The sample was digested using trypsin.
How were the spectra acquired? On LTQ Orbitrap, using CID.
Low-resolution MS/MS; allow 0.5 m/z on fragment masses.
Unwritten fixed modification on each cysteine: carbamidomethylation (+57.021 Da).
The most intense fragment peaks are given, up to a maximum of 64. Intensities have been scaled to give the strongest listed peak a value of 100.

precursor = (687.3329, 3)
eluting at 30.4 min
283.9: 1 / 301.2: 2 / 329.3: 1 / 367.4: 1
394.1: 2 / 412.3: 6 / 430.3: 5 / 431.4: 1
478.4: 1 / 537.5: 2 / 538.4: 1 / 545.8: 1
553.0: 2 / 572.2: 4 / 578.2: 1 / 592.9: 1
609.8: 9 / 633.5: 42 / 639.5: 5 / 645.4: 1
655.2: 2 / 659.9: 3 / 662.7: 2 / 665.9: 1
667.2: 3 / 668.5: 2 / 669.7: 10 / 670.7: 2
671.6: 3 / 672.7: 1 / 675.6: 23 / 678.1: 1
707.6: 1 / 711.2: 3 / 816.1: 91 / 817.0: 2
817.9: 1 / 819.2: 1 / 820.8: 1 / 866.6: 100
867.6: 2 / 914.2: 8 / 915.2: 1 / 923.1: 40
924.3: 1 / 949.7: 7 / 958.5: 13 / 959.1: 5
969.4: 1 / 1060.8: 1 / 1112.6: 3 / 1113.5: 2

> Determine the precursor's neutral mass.
With 1.00728 as the proton mass, (m/z − 1.00728) × 3 = 2058.977 Da.

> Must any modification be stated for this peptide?
No, none.

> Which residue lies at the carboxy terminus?
Arginine, written R.

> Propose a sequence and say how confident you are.
1. GSALTPISMESGNFDSKYR (prob. 0.99)

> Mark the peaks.
y15^2+ 866.6, y14^2+ 816.1, y17-H2O^3+ 633.5, y16^2+ 923.1, y17^2+ 958.5, y16-H2O^3+ 609.8, y17-H2O^2+ 949.7, b5-H2O 412.3, y17^3+ 639.5, b5 430.3, y11^2+ 667.2, b5 iso1 431.4